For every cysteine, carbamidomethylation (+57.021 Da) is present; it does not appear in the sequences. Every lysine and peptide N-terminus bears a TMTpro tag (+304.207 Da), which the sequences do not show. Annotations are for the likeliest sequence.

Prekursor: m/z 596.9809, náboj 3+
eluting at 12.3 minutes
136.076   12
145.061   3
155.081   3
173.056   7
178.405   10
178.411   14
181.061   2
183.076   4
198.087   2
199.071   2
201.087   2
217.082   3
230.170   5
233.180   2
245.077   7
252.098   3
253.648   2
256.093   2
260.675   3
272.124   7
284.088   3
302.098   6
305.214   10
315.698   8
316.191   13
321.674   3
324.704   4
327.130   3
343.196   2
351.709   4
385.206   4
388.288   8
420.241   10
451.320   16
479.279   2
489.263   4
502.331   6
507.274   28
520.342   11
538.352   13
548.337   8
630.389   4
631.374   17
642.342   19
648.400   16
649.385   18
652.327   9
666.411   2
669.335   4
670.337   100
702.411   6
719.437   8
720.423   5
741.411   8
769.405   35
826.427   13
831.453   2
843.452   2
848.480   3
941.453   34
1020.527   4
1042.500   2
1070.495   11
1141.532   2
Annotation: none made
Proposed peptide: unknown
Observed mass: 1787.921 Da

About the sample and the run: Organism: Homo sapiens. The sample: strain: HCT116; material: cell lysate; extract: soluble fraction after 48-58 °C heat gradient; multiplexed treatments: water control, O-acetyl-ADP-ribose, ADP-ribose, nicotinamide, NAD, AMP (1 mM each). Protease used: trypsin. Which instrument and fragmentation? Orbitrap Fusion Lumos and HCD.